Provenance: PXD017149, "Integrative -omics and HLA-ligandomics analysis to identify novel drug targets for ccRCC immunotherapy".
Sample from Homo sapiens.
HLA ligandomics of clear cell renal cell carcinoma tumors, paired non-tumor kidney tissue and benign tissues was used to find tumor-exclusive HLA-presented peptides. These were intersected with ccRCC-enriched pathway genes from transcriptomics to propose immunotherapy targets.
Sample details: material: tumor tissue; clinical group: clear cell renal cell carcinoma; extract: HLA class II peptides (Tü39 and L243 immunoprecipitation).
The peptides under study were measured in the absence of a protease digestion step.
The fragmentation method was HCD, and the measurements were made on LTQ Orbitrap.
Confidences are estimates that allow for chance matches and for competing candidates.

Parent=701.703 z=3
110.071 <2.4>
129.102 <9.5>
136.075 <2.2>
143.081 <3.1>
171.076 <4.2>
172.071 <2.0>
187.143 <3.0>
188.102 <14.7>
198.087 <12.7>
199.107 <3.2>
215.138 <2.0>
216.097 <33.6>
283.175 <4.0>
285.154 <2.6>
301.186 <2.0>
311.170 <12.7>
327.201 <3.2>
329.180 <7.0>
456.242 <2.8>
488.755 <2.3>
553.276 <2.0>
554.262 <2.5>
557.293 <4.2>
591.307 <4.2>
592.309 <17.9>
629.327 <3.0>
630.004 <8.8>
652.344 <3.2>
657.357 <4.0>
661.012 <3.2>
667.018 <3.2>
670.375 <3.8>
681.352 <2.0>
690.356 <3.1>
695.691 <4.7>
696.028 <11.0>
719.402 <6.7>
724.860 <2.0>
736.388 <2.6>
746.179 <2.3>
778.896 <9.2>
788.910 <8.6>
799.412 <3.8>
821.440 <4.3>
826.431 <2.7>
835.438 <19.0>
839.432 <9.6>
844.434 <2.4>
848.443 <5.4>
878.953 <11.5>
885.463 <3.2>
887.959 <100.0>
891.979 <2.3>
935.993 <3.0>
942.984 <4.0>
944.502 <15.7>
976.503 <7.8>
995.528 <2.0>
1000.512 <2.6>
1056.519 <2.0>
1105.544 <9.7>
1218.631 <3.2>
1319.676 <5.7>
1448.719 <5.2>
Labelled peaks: 591.31 = y5, 719.40 = y6, 848.44 = y7, 976.50 = y8, 488.76 = y8++, 1105.54 = y9, 553.28 = y9++, 1218.63 = y10, 1319.68 = y11, 1448.72 = y12, 724.86 = y12++, 788.91 = y13++, 839.43 = y14++, 887.96 = y15++, 592.31 = y15+++, 944.50 = y16++, 630.00 = y16+++, 216.10 = b2, 329.18 = b3, 885.46 = b8, 942.98 = b16++, 878.95 = y15-H2O++, 935.99 = y16-NH3++, 198.09 = b2-H2O, 311.17 = b3-H2O, 826.43 = b14-NH3++, 188.10 = a2, 301.19 = a3, 695.69 = precursor-H2O+++, 696.03 = precursor-NH3+++, 187.14 = internal TL-CO, 199.11 = internal PT, 215.14 = internal TL, 327.20 = internal PTK, 456.24 = internal PTKE, 557.29 = internal PTKET, 670.38 = internal PTKETI
Potential peptides: {"NTLPTKETIEQEKRSEIS": "99%"}
PTMs: none
Monoisotopic mass: 2102.0855 Da
Intensity explained: 77%
Bond coverage: 13 of 17
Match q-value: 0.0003
From protein: Thymosin beta-10 (TMSB10, P63313)
Location: 27-44
Species: Homo sapiens